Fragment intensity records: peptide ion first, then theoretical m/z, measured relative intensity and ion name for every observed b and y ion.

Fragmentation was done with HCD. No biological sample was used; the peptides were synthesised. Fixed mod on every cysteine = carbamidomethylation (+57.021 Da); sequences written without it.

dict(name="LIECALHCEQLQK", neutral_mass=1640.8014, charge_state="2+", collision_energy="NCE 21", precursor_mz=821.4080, data={147.113: (23, "y1"), 227.175: (14, "b2"), 275.171: (35, "y2"), 356.218: (9, "b3"), 388.255: (15, "y3"), 516.314: (24, "y4"), 587.286: (28, "b5"), 627.784: (34, "b10++"), 643.803: (56, "y10++"), 645.357: (11, "y5"), 684.326: (15, "b11++"), 700.370: (22, "b6"), 708.324: (100, "y11++"), 748.355: (31, "b12++"), 764.866: (20, "y12++"), 805.387: (43, "y6"), 837.429: (35, "b7"), 942.446: (76, "y7"), 997.459: (11, "b8"), 1055.530: (24, "y8"), 1254.561: (33, "b10"), 1286.598: (9, "y10"), 1367.645: (44, "b11"), 1415.641: (8, "y11"), 1495.703: (25, "b12")})

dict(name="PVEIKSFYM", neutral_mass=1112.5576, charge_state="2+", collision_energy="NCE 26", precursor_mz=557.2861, data={150.058: (19, "y1"), 197.128: (45, "b2"), 313.122: (21, "y2"), 326.171: (19, "b3"), 439.255: (9, "b4"), 482.761: (21, "b8++"), 675.317: (13, "y5"), 788.401: (20, "y6"), 801.451: (10, "b7"), 917.444: (100, "y7"), 964.514: (17, "b8"), 1016.512: (26, "y8")})

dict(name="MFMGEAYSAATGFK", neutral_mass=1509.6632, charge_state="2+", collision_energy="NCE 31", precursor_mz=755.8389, data={147.113: (11, "y1"), 279.116: (87, "b2"), 294.181: (4, "y2"), 351.203: (18, "y3"), 410.157: (4, "b3"), 452.250: (34, "y4"), 467.178: (3, "b4"), 523.287: (24, "y5"), 594.325: (22, "y6"), 681.357: (44, "y7"), 844.420: (54, "y8"), 915.457: (69, "y9"), 1044.500: (22, "y10"), 1101.521: (100, "y11"), 1232.562: (73, "y12"), 1379.630: (8, "y13")})

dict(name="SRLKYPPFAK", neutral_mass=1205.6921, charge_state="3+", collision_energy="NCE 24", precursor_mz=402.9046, data={147.113: (11, "y1"), 218.150: (6, "y2"), 243.163: (6, "b4++"), 244.140: (6, "b2"), 280.166: (90, "y5++"), 324.695: (69, "b5++"), 357.224: (6, "b3"), 361.697: (10, "y6++"), 365.218: (6, "y3"), 373.221: (37, "b6++"), 421.748: (3, "b7++"), 462.271: (63, "y4"), 482.287: (3, "y8++"), 485.319: (48, "b4"), 495.282: (8, "b8++"), 530.801: (21, "b9++"), 559.324: (100, "y5"), 560.337: (29, "y9++"), 648.383: (38, "b5"), 722.387: (8, "y6")})

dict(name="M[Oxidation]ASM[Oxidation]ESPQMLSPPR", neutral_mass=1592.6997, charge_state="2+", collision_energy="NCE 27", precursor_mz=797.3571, data={175.119: (4, "y1"), 219.080: (30, "b2"), 272.172: (5, "y2"), 306.112: (10, "b3"), 369.224: (100, "y3"), 453.147: (5, "b4"), 456.257: (73, "y4"), 463.250: (4, "y8++"), 569.341: (24, "y5"), 582.190: (12, "b5"), 669.222: (17, "b6"), 688.321: (4, "y12++"), 700.381: (16, "y6"), 828.440: (3, "y7"), 925.492: (84, "y8"), 1012.524: (37, "y9"), 1025.374: (5, "b9"), 1138.458: (15, "b10"), 1141.567: (29, "y10"), 1225.490: (20, "b11"), 1288.602: (16, "y11"), 1375.634: (15, "y12"), 1446.672: (3, "y13")})

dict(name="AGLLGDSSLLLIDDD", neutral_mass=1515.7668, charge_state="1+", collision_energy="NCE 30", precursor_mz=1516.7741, data={242.150: (29, "b3"), 355.234: (34, "b4"), 477.183: (21, "y4"), 527.282: (36, "b6"), 614.314: (20, "b7"), 701.346: (51, "b8"), 814.430: (98, "b9"), 927.515: (100, "b10"), 1040.599: (42, "b11")})

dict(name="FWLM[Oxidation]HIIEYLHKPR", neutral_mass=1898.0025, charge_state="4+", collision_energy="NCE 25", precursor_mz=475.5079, data={269.166: (5, "y4++"), 272.172: (6, "y2"), 334.155: (13, "b2"), 400.267: (6, "y3"), 407.240: (4, "y6++"), 422.712: (2, "b6++"), 435.919: (7, "y10+++"), 447.239: (1, "b3"), 471.761: (5, "y7++"), 484.931: (9, "y11+++"), 522.626: (100, "y12+++"), 528.303: (18, "y8++"), 537.326: (7, "y4"), 543.776: (1, "b8++"), 584.652: (63, "y13+++"), 584.846: (10, "y9++"), 650.410: (2, "y5"), 653.375: (19, "y10++"), 726.893: (8, "y11++"), 731.333: (4, "b5"), 783.435: (2, "y12++"), 813.473: (1, "y6")})

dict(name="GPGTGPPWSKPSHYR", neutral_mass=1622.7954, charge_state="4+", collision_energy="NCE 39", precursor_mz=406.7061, data={155.081: (30, "b2"), 175.119: (25, "y1"), 212.103: (7, "b3"), 313.151: (15, "b4"), 330.167: (11, "y5++"), 338.182: (11, "y2"), 370.172: (14, "b5"), 386.533: (3, "y9+++"), 394.214: (6, "y6++"), 475.241: (10, "y3"), 530.770: (4, "y8++"), 562.273: (15, "y4"), 579.296: (6, "y9++"), 659.326: (100, "y5"), 787.421: (11, "y6"), 874.453: (37, "y7"), 1060.532: (10, "y8"), 1157.585: (6, "y9")})

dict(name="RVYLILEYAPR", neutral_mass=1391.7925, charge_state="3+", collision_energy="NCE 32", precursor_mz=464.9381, data={175.119: (10, "y1"), 253.640: (1, "y4++"), 256.177: (2, "b2"), 272.172: (25, "y2"), 343.209: (24, "y3"), 419.240: (20, "b3"), 506.272: (95, "y4"), 532.324: (100, "b4"), 635.315: (77, "y5"), 645.408: (97, "b5"), 748.399: (44, "y6"), 758.492: (21, "b6"), 861.483: (2, "y7"), 887.535: (11, "b7")})

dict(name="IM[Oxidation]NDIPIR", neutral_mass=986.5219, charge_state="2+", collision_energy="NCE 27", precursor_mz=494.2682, data={175.119: (6, "y1"), 261.127: (24, "b2"), 288.203: (1, "y2"), 375.170: (4, "b3"), 385.256: (51, "y3"), 437.726: (29, "y7++"), 490.197: (19, "b4"), 498.340: (27, "y4"), 603.281: (5, "b5"), 613.367: (14, "y5"), 727.410: (100, "y6"), 874.445: (23, "y7")})

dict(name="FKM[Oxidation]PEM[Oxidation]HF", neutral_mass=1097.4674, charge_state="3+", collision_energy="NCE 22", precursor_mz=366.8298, data={166.086: (12, "y1"), 212.107: (4, "b3++"), 276.171: (8, "b2"), 303.145: (4, "y2"), 325.154: (6, "b5++"), 338.642: (9, "y5++"), 412.159: (4, "y6++"), 423.206: (5, "b3"), 450.181: (16, "y3"), 467.202: (26, "b7++"), 476.207: (100, "y7++"), 579.223: (3, "y4"), 676.276: (13, "y5"), 796.337: (1, "b6"), 823.311: (2, "y6")})